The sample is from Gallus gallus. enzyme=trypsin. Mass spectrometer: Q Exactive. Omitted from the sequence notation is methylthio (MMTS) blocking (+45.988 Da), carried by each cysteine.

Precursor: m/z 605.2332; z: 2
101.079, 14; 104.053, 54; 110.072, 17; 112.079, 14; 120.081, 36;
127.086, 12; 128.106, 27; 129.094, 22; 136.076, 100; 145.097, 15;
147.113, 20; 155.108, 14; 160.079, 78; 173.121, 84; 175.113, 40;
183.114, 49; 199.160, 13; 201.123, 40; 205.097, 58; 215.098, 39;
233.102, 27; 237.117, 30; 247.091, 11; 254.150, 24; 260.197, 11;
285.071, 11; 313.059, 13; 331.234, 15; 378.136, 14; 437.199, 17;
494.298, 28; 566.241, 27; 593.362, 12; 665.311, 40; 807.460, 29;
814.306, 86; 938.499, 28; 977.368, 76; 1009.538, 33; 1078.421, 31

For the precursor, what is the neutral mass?
Taking the proton mass 1.00728 off the m/z and then multiplying by 2 gives 1208.452 Da.

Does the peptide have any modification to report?
Negative.

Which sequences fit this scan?
MTYCVECLR
Confidence in the match: 0.99

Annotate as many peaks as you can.
437.20 y(3) | 566.24 y(4) | 665.31 y(5) | 814.31 y(6) | 977.37 y(7) | 1078.42 y(8) | 205.10 a(2) | 104.05 M immonium | 136.08 Y immonium

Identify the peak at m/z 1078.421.
The ion at m/z 1078.421 is y(8), corresponding to the last 8 residues (TYCVECLR), charge 1+.